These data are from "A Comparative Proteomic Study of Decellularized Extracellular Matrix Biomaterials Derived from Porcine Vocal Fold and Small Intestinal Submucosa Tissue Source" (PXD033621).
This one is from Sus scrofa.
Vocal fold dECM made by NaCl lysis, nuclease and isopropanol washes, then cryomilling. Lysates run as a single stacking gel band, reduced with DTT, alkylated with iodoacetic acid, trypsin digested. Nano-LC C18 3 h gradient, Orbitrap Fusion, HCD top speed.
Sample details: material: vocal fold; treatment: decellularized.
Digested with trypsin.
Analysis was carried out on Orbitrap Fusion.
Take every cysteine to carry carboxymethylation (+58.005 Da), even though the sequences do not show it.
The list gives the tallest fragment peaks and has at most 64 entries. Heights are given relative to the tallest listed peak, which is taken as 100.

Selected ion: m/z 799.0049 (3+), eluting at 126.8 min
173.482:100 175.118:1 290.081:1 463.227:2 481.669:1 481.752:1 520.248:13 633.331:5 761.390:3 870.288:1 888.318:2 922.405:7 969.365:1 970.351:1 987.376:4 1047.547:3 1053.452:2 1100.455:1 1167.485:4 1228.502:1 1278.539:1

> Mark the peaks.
{"y1 +R": 175.118, "y4 +SSN": 463.227, "y5 +G": 520.248, "y6 +I": 633.331, "y7 +Q": 761.390, "y8 +C": 922.405, "y9 +M": 1053.452, "y10 +N": 1167.485, "b7": 888.318, "b8 +V": 987.376, "b9 +L": 1100.455, "b10 +Q": 1228.502, "y11-NH3": 1278.539, "b7-H2O": 870.288, "b8-H2O": 969.365}

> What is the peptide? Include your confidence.
EGYCFTEVLQNMCQIGSSNR
Estimated probability: 99%